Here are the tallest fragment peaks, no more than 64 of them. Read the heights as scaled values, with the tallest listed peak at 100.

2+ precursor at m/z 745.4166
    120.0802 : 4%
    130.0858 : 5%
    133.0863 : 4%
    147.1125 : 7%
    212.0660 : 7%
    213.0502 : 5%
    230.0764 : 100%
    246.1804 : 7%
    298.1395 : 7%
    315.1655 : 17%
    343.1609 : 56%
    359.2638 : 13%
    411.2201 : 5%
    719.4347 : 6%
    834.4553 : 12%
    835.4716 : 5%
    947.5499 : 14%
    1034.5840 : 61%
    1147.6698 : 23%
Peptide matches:
1) DNLLSLDNFVLVK (99%)
Molecular formula: C68H112N16O21; Precursor mass error: -0.1 ppm; Bond coverage: 7 of 12; From protein: Palmitoyl-protein thioesterase 1 (NEZAVI_LOCUS8374, A0A9P0MMY2); Residues: 204-216; Precursor neutral mass: 1488.819 Da; Stretches of unproven order: D1-N2, L6-V10
Fragment matches: 120.0802 (immonium F); 130.0858 (y1-NH3); 147.1125 (y1); 212.0660 (b2-H2O); 213.0502 (b2-NH3); 230.0764 (b2); 246.1804 (y2); 315.1655 (a3); 343.1609 (b3); 359.2638 (y3); 947.5499 (y8); 1034.5840 (y9); 1147.6698 (y10)

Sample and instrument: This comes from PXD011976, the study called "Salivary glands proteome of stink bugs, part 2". The analysed material came from Nezara viridula. Enzyme: trypsin. Instrument | Q Exactive Plus.